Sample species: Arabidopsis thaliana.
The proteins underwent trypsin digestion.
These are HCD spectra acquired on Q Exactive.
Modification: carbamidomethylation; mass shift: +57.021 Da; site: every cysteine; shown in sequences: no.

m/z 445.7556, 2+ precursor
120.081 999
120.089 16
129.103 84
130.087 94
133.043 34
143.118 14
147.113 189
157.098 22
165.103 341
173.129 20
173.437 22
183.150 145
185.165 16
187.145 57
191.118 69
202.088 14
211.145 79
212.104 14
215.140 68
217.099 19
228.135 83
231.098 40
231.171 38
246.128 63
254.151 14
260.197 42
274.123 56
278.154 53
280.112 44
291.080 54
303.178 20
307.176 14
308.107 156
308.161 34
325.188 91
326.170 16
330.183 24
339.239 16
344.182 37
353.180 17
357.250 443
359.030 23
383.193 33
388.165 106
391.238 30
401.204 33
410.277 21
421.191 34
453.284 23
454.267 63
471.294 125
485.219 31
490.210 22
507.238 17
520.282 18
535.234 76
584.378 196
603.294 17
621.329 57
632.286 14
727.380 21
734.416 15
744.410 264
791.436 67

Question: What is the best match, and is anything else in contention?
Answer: VGITEIMK (0.99)

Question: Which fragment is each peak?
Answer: 129.103 = a2, 130.087 = y1-NH3, 147.113 = y1, 157.098 = b2, 278.154 = y2, 391.238 = y3, 520.282 = y4, 621.329 = y5, 734.416 = y6, 791.436 = y7
Probably co-isolated: FCLNPIK (2+, m/z 446.24): 260.197 = y2, 308.107 = b2, 357.250 = y3, 421.191 = b3, 471.294 = y4, 535.234 = b4, 584.378 = y5, 632.286 = b5, 744.410 = y6